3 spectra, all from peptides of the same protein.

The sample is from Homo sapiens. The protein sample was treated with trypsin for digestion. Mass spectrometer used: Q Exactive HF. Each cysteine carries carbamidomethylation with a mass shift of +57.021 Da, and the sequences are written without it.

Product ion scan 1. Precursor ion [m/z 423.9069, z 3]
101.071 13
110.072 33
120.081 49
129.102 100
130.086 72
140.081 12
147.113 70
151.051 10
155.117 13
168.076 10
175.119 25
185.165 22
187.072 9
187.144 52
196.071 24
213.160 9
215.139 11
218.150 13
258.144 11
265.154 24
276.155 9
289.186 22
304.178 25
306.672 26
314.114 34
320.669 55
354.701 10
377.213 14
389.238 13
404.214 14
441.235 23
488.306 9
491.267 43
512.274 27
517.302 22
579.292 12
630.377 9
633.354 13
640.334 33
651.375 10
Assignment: FRHAQLLDAAK
Est. probability: 99%
Alternatives: none in contention
Marked peaks:
147.113: y1
218.150: y2
289.186: y3
404.214: y4
517.302: y5
630.377: y6
304.178: b2
441.235: b3
512.274: b4
640.334: b5
320.669: b5^2
377.213: b6^2
491.267: b8^2
129.102: y1-18
130.086: y1-17
187.072: internal-DA
101.071: Imm-Q
110.072: Imm-H
120.081: Imm-F

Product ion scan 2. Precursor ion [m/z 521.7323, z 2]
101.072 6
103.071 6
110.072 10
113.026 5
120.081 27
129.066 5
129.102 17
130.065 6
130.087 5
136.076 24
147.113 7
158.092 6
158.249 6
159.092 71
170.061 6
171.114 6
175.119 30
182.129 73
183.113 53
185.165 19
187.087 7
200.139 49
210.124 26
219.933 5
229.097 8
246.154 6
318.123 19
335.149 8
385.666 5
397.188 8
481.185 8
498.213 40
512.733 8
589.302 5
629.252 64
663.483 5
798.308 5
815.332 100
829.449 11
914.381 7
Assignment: QVWMYCR
Est. probability: 99%
Alternatives: none in contention
Marked peaks:
175.119: y1
335.149: y2
498.213: y3
629.252: y4
815.332: y5
158.092: y1-17
318.123: y2-17
481.185: y3-17
798.308: y5-17
210.124: b2-18
397.188: b3-17
101.072: a1
200.139: a2
512.733: p-18^2
136.076: Imm-Y
159.092: Imm-W

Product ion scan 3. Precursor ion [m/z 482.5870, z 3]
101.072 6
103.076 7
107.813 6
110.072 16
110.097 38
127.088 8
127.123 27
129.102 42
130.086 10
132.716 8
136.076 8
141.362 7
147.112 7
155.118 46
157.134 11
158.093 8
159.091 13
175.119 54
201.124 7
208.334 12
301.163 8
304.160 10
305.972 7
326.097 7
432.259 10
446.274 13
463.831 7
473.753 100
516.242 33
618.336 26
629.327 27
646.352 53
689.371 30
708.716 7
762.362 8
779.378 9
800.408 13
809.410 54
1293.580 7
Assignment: ERETLQAWKER
Est. probability: 99%
Alternatives: none in contention
Marked peaks:
175.119: y1
304.160: y2
432.259: y3
618.336: y4
689.371: y5
516.242: b4
629.327: b5
158.093: y1-17
301.163: y4-17^2
800.408: y6-17
101.072: Imm-Q
159.091: Imm-W

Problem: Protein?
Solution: N-acylglucosamine 2-epimerase (RENBP, P51606).

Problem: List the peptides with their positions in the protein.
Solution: ERETLQAWKER (14-24), QVWMYCR (71-77), FRHAQLLDAAK (85-95).

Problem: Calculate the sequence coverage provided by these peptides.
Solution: Covered: 29 of 427 residues = 7%.